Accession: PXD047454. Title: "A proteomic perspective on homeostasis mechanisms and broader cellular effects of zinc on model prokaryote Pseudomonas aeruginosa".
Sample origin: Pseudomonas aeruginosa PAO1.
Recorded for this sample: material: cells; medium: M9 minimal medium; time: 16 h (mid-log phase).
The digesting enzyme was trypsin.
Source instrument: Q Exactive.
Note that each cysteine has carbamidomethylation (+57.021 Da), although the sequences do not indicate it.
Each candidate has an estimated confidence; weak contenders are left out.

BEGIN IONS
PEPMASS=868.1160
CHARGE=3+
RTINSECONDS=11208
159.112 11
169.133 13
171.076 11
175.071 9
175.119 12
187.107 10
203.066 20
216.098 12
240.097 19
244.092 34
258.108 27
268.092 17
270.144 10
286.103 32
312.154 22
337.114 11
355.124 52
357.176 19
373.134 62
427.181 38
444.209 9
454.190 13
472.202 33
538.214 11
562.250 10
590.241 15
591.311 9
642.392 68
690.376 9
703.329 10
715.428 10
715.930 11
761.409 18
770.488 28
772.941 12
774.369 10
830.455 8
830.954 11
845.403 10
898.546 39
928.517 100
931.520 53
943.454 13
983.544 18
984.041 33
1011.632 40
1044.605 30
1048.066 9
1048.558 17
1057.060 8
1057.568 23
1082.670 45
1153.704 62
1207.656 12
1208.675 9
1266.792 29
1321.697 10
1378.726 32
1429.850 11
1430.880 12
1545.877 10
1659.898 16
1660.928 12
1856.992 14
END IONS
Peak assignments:
- internal SV-CO, 159.112
- a(2), 175.071
- y(1), 175.119
- internal SV, 187.107
- b(2), 203.066
- internal EQ-H2O, 240.097
- internal EQ, 258.108
- b(3)-H2O, 286.103
- internal PVD, 312.154
- b(4)-H2O, 373.134
- internal PVDD, 427.181
- internal SVEQ, 444.209
- b(5)-H2O, 472.202
- internal PVDDY, 590.241
- y(6), 642.392
- internal PVDDYL, 703.329
- y(13)++, 715.428
- y(13)++ isotope, 715.930
- y(7), 770.488
- y(14)++, 772.941
- y(15)++, 830.455
- y(15)++ isotope, 830.954
- y(8), 898.546
- y(17)++, 928.517
- y(18)-H2O++, 983.544
- y(18)-NH3++, 984.041
- y(9), 1011.632
- y(19)-H2O++, 1048.066
- y(19)-NH3++, 1048.558
- y(19)++, 1057.060
- y(10), 1082.670
- y(11), 1153.704
- y(12), 1266.792
- y(13), 1429.850
- y(15), 1659.898
What it could be:
#1 DSTSVEQPVDDYLAALQKPLSGLR (0.99)
PTMs: none
Precursor error: -0.9 ppm
Share of listed intensity explained: 64%
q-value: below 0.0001
Protein: Glutamyl-tRNA(Gln) amidotransferase subunit A (gatA, Q9HVT8)
Probably mixed in: NEIGNYLGLAVETVSR (2+), giving b(2) 244.092, b(3) 357.176, y(5) 591.311, y(6) 690.376, y(7) 761.409, y(9) 931.520, y(10) 1044.605, y(13) 1378.726